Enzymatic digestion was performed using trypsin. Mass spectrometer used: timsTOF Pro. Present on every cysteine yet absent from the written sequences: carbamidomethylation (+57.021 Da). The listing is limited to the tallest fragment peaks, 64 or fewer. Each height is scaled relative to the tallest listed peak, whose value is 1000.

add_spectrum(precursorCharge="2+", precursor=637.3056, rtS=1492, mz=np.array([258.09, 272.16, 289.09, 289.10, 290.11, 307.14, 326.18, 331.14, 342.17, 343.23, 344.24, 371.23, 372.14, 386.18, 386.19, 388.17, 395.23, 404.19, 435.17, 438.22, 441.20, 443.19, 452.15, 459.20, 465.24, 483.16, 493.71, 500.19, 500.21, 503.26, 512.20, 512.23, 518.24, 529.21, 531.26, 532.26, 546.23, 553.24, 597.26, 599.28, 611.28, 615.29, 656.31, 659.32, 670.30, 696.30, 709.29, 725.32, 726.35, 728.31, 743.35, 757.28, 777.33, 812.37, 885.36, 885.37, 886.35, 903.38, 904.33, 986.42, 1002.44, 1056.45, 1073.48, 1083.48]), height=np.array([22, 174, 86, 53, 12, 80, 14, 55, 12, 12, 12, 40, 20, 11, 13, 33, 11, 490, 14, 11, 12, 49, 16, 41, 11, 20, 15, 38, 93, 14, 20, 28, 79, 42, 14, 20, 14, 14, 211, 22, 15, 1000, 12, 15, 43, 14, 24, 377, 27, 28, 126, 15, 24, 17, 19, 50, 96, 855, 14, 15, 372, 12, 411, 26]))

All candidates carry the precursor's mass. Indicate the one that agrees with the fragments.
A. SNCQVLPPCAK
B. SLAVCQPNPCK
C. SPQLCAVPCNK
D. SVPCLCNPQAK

SLAVCQPNPCK, labeled B.

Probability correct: 99%
Annotated peaks:
307.14: y2 +CK
404.19: y3 +P
518.24: y4 +N
615.29: y5 +P
743.35: y6 +Q
903.38: y7 +C
1002.44: y8 +V
1073.48: y9 +A
272.16: b3 +SLA
371.23: b4 +V
531.26: b5 +C
886.35: y7-NH3
1056.45: y9-NH3
503.26: a5
258.09: internal PC
289.09: internal CQ
331.14: internal AVC
388.17: internal VCQ
459.20: internal AVCQ
500.19: internal CQPN